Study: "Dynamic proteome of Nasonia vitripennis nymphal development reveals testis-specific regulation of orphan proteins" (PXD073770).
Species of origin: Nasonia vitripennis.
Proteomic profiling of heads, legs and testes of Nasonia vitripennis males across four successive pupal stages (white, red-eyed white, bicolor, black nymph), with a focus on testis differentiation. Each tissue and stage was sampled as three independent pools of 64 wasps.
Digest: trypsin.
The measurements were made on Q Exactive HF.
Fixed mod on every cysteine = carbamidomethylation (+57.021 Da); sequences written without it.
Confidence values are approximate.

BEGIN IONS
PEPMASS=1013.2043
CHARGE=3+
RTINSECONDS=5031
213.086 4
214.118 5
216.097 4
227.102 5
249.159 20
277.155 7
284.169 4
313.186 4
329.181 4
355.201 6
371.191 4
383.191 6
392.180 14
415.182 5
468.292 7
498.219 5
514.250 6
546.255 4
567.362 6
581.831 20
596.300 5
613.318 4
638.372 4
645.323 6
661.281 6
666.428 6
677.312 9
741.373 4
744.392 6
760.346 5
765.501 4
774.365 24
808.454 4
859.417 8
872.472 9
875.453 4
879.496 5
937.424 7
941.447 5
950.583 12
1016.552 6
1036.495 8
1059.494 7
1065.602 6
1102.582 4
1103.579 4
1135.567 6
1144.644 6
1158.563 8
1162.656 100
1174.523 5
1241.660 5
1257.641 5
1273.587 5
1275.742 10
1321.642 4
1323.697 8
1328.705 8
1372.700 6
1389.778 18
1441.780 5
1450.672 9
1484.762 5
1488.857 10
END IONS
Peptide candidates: {"LYDPEGVYVVDAEVVNLPDGGAVVVLAHK": "99%"}
Formula: C139H217N33O43 | Calculated mass: 3036.5808 Da | Precursor mass error: +3.4 ppm | Explained intensity: 68% | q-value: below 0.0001 | Protein's organism: Nasonia vitripennis | Residues whose order the peaks leave open: L1-Y2, P4-V7, D11-A12, G20-A22, L26-A27, H28-K29
Ions assigned:
y12 1162.656
b7 774.365
a2 249.159
y12++ 581.831
y14 1389.778
b3 392.180
y10 950.583
y13 1275.742
y15 1488.857
b13 1450.672
b9 1036.495
y26++ 1323.697
y4 468.292
b2 277.155
b8 937.424
y11 1065.602
y5 567.362
y27-NH3++ 1372.700
int(PEGV) 383.191
y12-H2O 1144.644
int(PEGVYV) 645.323
y6 666.428
b10 1135.567
int(VDAE) 415.182
int(PE) 227.102
int(VN) 214.118
y2 284.169
int(DP) 213.086
y13++ 638.372
y7 765.501
int(VVN) 313.186
int(PEGVY) 546.255
b12 1321.642